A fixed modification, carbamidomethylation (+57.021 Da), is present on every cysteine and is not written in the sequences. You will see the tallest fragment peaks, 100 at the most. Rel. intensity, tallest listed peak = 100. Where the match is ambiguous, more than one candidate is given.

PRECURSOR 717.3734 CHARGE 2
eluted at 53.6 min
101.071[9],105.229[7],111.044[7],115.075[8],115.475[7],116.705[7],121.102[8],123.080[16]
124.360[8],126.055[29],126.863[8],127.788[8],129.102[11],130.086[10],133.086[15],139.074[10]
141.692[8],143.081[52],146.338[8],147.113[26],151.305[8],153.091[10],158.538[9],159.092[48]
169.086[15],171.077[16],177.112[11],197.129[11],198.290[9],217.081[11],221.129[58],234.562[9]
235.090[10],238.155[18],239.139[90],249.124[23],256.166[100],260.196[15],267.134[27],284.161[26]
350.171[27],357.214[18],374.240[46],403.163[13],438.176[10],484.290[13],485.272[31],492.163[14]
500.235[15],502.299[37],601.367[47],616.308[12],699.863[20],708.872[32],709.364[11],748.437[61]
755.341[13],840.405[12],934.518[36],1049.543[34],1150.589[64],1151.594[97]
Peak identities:
Imm-Q	101.071
y1-H2O+	129.102
y1-NH3+	130.086
a1+	143.081
y1+	147.113
Imm-W	159.092
b1+	171.077
internal-TD	217.081
a2+	256.166
y2+	260.196
b2-NH3+	267.134
b2+	284.161
a3+	357.214
y3+	374.240
internal-TDW	403.163
y4-H2O+	484.290
y4-NH3+	485.272
b4+	500.235
y4+	502.299
y5+	601.367
y6+	748.437
y7+	934.518
y8+	1049.543
y9+	1150.589
Candidates, best first:
1. (+42.01)-QITDWFVQNLK (prob. 90%)
Modifications: acetylation on the N-terminus
Elemental formula: C67H100N16O19
Theoretical neutral mass: 1432.7351 Da
Mass error: -2.0 ppm
Intensity explained: 53%
Bonds covered: 10 of 10
Neutral mass: 1432.732 Da

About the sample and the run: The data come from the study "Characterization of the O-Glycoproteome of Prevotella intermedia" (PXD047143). Sample species: Prevotella intermedia ATCC 25611 = DSM 20706. Digestion protease: trypsin. The mass spectrometer was Orbitrap Fusion Lumos.